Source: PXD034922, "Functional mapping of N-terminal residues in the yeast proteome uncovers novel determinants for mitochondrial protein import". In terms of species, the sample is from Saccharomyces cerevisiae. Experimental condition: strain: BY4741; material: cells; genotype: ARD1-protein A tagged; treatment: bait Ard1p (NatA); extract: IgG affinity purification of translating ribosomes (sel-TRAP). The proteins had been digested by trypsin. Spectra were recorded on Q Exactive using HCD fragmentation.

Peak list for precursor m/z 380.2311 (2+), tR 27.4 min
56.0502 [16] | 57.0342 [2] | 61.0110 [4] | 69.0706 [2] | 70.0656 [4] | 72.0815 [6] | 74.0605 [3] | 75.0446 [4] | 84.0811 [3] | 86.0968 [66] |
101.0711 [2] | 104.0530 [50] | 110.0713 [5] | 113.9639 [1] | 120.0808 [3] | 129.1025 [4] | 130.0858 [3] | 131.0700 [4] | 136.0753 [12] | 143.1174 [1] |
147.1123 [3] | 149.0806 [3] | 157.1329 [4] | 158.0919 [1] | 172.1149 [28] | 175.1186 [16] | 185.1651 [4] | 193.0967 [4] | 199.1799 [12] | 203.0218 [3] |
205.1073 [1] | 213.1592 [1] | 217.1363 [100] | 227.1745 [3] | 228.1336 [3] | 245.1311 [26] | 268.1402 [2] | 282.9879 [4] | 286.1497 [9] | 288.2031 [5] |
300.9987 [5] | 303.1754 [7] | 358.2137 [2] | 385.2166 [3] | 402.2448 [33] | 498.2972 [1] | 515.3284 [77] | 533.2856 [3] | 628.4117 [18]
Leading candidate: MIVVAAR
Confidence: 0.70
Could also be: n/a
Neutral mass: 758.448 Da
Peak identities: y1 (175.12) | y5 (515.33) | y6 (628.41) | b2 (245.13) | y1-NH3 (158.09) | y5-NH3 (498.30) | a2 (217.14) | int IV-CO (185.17) | int IV (213.16) | imm. V (72.08) | imm. L/I (86.10) | imm. M (104.05)